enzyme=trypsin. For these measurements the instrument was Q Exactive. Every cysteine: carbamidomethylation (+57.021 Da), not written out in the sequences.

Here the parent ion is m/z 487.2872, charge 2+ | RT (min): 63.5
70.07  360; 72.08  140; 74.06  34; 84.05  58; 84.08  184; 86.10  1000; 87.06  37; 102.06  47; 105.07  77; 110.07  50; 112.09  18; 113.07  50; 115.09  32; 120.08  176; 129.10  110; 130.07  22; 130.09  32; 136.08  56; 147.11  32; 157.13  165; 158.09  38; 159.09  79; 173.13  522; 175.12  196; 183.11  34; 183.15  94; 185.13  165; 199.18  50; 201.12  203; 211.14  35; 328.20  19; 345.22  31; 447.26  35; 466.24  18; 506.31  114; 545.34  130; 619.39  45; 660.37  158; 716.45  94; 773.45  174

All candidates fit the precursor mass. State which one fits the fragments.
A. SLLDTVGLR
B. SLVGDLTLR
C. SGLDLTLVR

A, i.e. SLLDTVGLR. Ion matches (b and y): 6 for A, 3 for B and 1 for C.

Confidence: 99%
Assignments: Imm-L/I 86.10, a2 173.13, b2 201.12, y1 175.12, y7 773.45, y6 660.37, Imm-V 72.08, y5 545.34, y1-NH3 158.09, b2-H2O 183.11, Imm-T 74.06, y3 345.22, y3-NH3 328.20, Imm-R-NH3 112.09